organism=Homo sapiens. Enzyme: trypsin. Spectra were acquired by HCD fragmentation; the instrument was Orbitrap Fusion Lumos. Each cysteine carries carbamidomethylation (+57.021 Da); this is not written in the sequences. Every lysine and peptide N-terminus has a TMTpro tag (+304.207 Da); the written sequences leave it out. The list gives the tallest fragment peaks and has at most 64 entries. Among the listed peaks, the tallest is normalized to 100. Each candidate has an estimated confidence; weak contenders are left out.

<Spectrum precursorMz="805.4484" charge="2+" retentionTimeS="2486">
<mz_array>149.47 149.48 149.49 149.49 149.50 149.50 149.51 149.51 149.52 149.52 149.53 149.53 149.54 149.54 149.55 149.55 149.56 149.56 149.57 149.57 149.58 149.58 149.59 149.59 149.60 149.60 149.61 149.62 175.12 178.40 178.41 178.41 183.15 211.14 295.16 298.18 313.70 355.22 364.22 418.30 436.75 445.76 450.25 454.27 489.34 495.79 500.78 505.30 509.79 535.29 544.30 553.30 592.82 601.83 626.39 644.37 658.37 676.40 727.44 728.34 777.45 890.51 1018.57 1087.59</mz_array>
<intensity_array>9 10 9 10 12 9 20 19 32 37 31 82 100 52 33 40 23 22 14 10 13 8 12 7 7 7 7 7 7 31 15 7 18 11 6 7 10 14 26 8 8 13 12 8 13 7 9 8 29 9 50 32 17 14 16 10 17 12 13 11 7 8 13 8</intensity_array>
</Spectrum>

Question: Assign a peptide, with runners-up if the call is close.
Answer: LAHTYQSPLLY [secure, 99%]

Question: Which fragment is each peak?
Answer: 544.30 -> b_7-H2O++ | 553.30 -> b_7++ | 509.79 -> b_6++ | 658.37 -> b_9++ | 592.82 -> b_8-H2O++ | 626.39 -> b_3+ | 601.83 -> b_8++ | 489.34 -> b_2+ | 445.76 -> b_5++ | 727.44 -> b_4+ | 1018.57 -> b_6+ | 500.78 -> b_6-H2O++ | 1087.59 -> b_7-H2O+ | 418.30 -> b_1+ | 436.75 -> b_5-H2O++ | 890.51 -> b_5+ | 505.30 -> y_4+ | 298.18 -> internal SPL | 295.16 -> y_2+

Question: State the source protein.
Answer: Centromere protein M (CENPM, Q9NSP4), residues 120 to 130.